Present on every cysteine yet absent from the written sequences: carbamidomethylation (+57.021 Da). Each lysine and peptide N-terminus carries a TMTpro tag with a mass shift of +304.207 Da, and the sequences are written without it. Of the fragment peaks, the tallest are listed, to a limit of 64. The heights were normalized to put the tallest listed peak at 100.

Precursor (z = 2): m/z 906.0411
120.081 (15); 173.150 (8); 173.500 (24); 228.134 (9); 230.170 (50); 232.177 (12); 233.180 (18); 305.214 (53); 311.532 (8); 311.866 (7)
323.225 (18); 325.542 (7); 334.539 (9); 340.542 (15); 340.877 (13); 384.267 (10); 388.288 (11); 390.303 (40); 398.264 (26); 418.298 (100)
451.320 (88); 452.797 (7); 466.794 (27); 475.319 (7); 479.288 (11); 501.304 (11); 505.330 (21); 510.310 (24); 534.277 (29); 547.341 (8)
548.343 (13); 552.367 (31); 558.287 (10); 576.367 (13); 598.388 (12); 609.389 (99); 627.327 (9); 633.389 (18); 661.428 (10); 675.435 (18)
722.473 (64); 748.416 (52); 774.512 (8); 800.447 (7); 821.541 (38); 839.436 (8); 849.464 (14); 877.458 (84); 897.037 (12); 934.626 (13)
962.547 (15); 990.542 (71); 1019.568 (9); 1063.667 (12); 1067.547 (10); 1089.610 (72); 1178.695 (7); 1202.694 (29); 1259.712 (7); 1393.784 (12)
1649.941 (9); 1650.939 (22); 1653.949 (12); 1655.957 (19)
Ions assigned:
y1 +K 451.320
y2 +T 552.367
y3 +G 609.389
y4 +L 722.473
y5 +V 821.541
y6 +I 934.626
y7 +E 1063.667
y8 +D 1178.695
y10 +SQ 1393.784
b1 +L 418.298
b2 +S 505.330
b3 +Q 633.389
b4 +D 748.416
b5 +E 877.458
b6 +I 990.542
b7 +V 1089.610
b8 +L 1202.694
b9 +G 1259.712
a1 390.303
a5 849.464
a6 962.547
p-H2O 2+ 897.037
whole tag 305.214
ID: LSQDEIVLGTK [0.99]
PTMs: only the fixed ones
Calculated mass: 1810.0697 Da
Cleavages seen: 10 of 10
Measured neutral mass: 1810.068 Da

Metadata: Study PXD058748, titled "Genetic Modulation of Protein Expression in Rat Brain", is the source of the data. Taxonomy: Rattus norvegicus. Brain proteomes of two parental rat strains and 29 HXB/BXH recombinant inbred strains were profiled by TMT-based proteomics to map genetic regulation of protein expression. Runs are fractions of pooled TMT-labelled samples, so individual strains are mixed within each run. Sample details: material: whole brain. The protease used was trypsin. Acquisition details: instrument Orbitrap Fusion, fragmentation HCD.